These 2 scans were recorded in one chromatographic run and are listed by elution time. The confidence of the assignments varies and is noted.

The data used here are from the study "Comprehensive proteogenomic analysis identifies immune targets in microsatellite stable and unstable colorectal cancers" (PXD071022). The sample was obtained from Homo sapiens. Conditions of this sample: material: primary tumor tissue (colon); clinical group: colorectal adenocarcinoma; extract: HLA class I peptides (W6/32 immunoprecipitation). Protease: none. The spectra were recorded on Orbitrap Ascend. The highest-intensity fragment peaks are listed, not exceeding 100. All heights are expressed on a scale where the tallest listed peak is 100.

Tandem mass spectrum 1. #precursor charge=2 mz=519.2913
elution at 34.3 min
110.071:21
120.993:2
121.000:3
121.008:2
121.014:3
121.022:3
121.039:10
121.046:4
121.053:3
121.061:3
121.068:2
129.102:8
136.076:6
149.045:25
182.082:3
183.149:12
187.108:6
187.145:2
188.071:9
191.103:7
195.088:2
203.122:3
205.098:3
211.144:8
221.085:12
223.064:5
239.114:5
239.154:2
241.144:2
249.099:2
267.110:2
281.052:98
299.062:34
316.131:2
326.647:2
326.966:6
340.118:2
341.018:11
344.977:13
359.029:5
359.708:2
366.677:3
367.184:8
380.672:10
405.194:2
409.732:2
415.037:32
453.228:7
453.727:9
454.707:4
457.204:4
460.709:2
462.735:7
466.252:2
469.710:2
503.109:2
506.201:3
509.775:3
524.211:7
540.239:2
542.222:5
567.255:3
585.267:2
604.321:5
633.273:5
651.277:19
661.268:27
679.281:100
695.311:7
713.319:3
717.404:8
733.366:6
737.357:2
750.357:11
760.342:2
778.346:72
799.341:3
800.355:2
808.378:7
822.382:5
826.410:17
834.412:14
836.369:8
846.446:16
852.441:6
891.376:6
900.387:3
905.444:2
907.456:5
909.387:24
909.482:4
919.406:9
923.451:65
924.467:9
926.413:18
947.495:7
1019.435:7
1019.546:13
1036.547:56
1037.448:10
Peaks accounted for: -
First choice: not identified
Part of the spectrum fits: LPLQQHETA, 2+, precursor 518.77. Ions: y2 191.10, b2 211.14, y4 457.20, y5 585.27, y6 713.32, b6 717.40, y7 826.41, b7 846.45, b8 947.50

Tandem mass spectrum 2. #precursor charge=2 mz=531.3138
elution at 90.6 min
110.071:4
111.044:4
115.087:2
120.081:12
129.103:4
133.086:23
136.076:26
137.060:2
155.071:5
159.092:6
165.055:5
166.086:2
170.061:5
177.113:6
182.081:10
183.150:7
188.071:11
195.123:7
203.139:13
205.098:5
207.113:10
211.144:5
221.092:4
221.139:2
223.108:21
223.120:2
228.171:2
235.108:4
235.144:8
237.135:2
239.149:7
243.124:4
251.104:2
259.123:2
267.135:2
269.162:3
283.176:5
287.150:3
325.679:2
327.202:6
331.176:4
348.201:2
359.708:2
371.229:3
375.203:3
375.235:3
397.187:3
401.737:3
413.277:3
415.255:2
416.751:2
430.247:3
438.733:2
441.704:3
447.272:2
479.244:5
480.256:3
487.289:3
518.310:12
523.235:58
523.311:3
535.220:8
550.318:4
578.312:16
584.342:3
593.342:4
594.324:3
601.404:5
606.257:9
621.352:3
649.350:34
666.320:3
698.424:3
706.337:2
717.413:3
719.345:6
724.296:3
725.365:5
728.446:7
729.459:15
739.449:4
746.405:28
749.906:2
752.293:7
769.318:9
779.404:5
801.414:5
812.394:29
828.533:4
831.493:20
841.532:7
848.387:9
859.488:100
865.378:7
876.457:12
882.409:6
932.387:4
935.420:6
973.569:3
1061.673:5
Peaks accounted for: [(859.49, "b8"), (649.35, "b6"), (746.41, "b7"), (831.49, "a8"), (578.31, "b5"), (203.14, "y2"), (518.31, "int PLHVA"), (479.24, "b4"), (550.32, "a5"), (110.07, "imm. H"), (621.35, "a6"), (430.25, "b8^2"), (413.28, "y4"), (447.27, "int PLHV"), (348.20, "int PLH")]
First choice: MPLHVAPLLA
Posterior probability: 75%